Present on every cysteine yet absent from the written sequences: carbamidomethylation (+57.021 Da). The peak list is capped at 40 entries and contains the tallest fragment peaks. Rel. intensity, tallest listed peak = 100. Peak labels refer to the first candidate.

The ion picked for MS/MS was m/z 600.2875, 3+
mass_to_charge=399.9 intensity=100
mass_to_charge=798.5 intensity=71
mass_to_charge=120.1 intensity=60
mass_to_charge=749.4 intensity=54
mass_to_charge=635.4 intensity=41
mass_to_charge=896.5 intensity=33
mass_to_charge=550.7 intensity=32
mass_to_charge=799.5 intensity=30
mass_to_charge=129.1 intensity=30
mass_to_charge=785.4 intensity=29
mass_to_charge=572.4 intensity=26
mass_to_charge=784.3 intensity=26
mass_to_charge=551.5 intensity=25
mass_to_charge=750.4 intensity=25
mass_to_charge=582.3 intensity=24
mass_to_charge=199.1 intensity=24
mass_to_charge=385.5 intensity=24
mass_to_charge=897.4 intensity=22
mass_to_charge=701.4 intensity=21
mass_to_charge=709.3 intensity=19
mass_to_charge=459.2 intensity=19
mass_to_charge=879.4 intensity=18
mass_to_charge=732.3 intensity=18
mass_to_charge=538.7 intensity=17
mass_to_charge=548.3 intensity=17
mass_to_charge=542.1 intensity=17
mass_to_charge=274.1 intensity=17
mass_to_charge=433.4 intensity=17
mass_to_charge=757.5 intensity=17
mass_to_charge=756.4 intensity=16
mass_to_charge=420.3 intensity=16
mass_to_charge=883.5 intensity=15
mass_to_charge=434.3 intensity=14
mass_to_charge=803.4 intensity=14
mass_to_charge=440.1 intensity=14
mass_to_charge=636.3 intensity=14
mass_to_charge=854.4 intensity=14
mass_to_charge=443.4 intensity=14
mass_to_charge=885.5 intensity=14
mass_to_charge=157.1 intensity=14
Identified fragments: nothing assigned
Interpretation: unknown

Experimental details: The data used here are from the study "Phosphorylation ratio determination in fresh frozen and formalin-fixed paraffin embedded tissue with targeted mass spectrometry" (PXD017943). The sample was prepared from Homo sapiens. Sample conditions: material: fresh frozen brain tissue; clinical group: normal brain. Mass spectrometer used: Orbitrap Fusion Lumos. Fragment m/z values are accurate only to about 0.5.